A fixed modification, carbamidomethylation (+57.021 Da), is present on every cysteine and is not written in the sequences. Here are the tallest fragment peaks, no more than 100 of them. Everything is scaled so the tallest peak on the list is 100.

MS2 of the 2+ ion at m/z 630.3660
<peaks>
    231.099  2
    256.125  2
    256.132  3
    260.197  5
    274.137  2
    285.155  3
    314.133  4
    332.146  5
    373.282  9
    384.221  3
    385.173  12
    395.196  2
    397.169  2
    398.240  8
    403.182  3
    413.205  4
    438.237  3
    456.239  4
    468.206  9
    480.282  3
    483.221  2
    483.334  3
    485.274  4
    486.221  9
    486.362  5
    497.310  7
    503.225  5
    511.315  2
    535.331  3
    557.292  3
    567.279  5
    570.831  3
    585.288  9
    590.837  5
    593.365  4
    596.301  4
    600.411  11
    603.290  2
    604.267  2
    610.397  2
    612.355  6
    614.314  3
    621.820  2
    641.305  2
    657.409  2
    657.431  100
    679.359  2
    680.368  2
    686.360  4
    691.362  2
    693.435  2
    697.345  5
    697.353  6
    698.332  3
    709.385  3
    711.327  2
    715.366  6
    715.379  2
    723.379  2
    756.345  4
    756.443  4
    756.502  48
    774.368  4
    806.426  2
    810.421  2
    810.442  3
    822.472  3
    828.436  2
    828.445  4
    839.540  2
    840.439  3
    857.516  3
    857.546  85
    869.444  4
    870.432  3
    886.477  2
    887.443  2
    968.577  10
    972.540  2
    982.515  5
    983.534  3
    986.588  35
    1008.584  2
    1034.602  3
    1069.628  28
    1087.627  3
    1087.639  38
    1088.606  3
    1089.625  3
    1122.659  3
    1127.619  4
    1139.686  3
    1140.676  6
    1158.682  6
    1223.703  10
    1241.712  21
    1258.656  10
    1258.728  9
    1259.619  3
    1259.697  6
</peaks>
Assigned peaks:
260.197 y2 +IK
373.282 y3 +L
486.362 y4 +I
600.411 y5 +N
657.431 y6 +G
756.502 y7 +V
857.546 y8 +T
986.588 y9 +E
1087.639 y10 +T
1158.682 y11 +A
274.137 b3 +TAT
403.182 b4 +E
603.290 b6 +TV
774.368 b8 +GN
887.443 b9 +I
839.540 y8-H2O
968.577 y9-H2O
1069.628 y10-H2O
1140.676 y11-H2O
570.831 y11-H2O 2+
256.132 b3-H2O
385.173 b4-H2O
486.221 b5-H2O
585.288 b6-H2O
756.345 b8-H2O
869.444 b9-H2O
870.432 b9-NH3
982.515 b10-H2O
231.099 int(TE)
285.155 int(GNI)
314.133 int(TET-H2O)
332.146 int(TET)
398.240 int(GNIL)
Rank 1: TATETVGNILIK
Posterior probability: 0.99
Modifications: none
Elemental formula: C55H98N14O19
Matched intensity: 65%
Cleavages seen: 10 of 11
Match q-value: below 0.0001
Precursor neutral mass: 1258.717 Da
Residues the ladder does not order: I11-K12

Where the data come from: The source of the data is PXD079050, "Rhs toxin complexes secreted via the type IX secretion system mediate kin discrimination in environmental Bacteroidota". Biological source: Chryseobacterium nematophagum. The study asks how Rhs toxin complexes (RtnA, RtnB, RtnC) of Chryseobacterium nematophagum are secreted and whether secretion depends on the type IX secretion system. Culture supernatant proteins (secretomes) from wild type and a T9SS mutant were compared by label-free proteomics, three replicates each. Sample conditions: material: culture supernatant (secreted proteins); time: overnight culture; extract: TCA precipitation. Proteins were digested with trypsin. Measured on timsTOF HT.